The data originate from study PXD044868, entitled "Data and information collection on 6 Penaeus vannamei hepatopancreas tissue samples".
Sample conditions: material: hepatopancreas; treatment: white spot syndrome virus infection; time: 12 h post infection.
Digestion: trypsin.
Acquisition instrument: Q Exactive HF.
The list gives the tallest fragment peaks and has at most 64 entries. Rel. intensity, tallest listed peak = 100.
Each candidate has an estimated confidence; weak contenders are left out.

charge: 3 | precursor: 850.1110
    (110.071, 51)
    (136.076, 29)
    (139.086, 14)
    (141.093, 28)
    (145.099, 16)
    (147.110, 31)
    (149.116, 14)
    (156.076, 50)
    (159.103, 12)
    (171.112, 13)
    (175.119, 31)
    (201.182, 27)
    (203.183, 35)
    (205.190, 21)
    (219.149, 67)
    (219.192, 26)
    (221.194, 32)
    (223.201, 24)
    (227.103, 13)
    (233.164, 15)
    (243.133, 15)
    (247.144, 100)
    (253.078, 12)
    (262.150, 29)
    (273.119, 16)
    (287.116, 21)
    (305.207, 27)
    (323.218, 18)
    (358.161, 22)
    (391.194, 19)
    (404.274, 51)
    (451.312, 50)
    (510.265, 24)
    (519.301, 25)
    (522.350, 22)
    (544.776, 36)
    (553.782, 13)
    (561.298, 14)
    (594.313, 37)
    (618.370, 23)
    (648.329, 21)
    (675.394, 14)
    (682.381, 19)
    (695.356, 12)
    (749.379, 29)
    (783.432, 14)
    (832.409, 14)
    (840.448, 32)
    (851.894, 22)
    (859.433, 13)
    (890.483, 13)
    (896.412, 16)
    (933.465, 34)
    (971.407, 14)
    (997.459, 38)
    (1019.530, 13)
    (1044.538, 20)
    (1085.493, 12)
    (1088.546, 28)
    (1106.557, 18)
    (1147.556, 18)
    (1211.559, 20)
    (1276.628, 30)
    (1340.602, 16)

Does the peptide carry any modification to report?
Yes, it has an iTRAQ 8-plex tag on the N-terminus, carbamidomethylation on C17 and an iTRAQ 8-plex tag on K19.

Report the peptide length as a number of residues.
The peptide has 19 residues.

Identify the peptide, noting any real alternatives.
[iTRAQ8plex]-VDVGSQESVAVEGFGTC[Carbamidomethyl]AK[iTRAQ8plex] [near certain]

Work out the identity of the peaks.
273.119 = int GSQ, 404.274 = b1, 451.312 = y1, 519.301 = b2, 522.350 = y2, 618.370 = b3, 675.394 = b4, 682.381 = y3, 783.432 = y4, 840.448 = y5, 890.483 = b6, 1019.530 = b7, 1044.538 = y7, 1088.546 = b8-H2O, 1106.557 = b8

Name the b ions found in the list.
b1, b2, b3, b4, b6, b7 and b8.

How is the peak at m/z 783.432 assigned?
The peak at m/z 783.432 is the ion y4, which here means the last 4 residues (TCAK), charge 1+.